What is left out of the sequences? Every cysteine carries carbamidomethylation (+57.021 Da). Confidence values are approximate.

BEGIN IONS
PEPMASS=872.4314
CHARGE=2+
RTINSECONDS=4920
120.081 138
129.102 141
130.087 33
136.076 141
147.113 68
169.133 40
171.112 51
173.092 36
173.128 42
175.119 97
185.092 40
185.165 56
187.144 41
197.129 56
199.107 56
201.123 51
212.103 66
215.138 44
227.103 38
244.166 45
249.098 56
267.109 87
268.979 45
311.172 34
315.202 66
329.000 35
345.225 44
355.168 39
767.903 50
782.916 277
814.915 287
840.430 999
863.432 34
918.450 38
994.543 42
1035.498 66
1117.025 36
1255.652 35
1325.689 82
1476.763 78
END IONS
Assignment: DM[Oxidation]RPSFPYIFELGR, high, 90%
Modifications: oxidation on M2; Molecular formula: C80H118N20O22S; Error: +1.8 ppm; Bonds covered: 5 of 13; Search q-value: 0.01; Protein match: Acetyl-CoA carboxylase, partial (ACC, D7FZG6); Protein positions: 111-124; Measured neutral mass: 1742.848 Da; Order taken from the database: M2-R3, P4-F6, P7-E11, L12-G13
Identified fragments: y1 = 175.119, y3 = 345.225, y8 = 994.543, y11 = 1325.689, y13²⁺ = 814.915, y13-CH4SO²⁺ = 782.916, p-CH4SO²⁺ = 840.430, p-H2O²⁺ = 863.432, immonium F = 120.081, immonium Y = 136.076

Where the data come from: The sample comes from Ectocarpus siliculosus. Experimental condition: strain: Ec32; material: histones from isolated nuclei; extract: acid-extracted histones, SDS-PAGE gel band, protease digest. Proteins were digested with trypsin. Note that the data were acquired on Q Exactive HF-X with HCD fragmentation.